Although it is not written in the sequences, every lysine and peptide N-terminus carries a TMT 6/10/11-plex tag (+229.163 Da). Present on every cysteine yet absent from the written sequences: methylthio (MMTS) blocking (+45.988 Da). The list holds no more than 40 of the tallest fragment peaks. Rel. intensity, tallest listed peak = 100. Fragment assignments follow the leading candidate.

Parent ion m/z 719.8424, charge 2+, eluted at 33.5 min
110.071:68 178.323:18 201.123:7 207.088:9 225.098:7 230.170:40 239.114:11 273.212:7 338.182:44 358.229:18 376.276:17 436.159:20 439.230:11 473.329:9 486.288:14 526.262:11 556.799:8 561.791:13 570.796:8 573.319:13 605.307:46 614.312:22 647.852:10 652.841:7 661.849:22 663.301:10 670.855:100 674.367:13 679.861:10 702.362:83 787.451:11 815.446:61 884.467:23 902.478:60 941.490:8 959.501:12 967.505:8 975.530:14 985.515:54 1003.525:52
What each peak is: imm H at 110.071; y2-H3PO4 at 201.123; cleaved tag at 230.170; int TH at 239.114; y3-H3PO4 at 338.182; b1 at 358.229; y3 at 436.159; y4-H3PO4 at 439.230; b2 at 486.288; y5-H3PO4 at 526.262; b8-H2O²⁺ at 561.791; b8²⁺ at 570.796; b3 at 573.319; b9-H3PO4²⁺ at 605.307; p-H3PO4²⁺ at 670.855; a4 at 674.367; b4 at 702.362; a5 at 787.451; b5 at 815.446; b6-H2O at 884.467; b6 at 902.478; a7 at 975.530; b7-H2O at 985.515; b7 at 1003.525
Top hit: QQSEISTHS(ph)I [99%]
PTMs: phosphorylation on S9
Elemental formula: C54[13C]4H97N15[15N]O24P
Mass error: -0.1 ppm
Intensity explained: 81%
From protein: Ras GTPase-activating protein 3 (Rasa3, Q60790)
Protein positions: 825-834
Stretches of unproven order: S9-I10

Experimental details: The sample material stems from Mus musculus. Recorded for this sample: strain: C57BL/6J; material: quadriceps muscle; extract: TiO2 phosphopeptide enrichment (acetyl-lysine flow-through); sex: male; mixed groups: young, aged, aged + Corylin, pooled reference. The digestion used trypsin. Acquisition instrument: Orbitrap Fusion Lumos.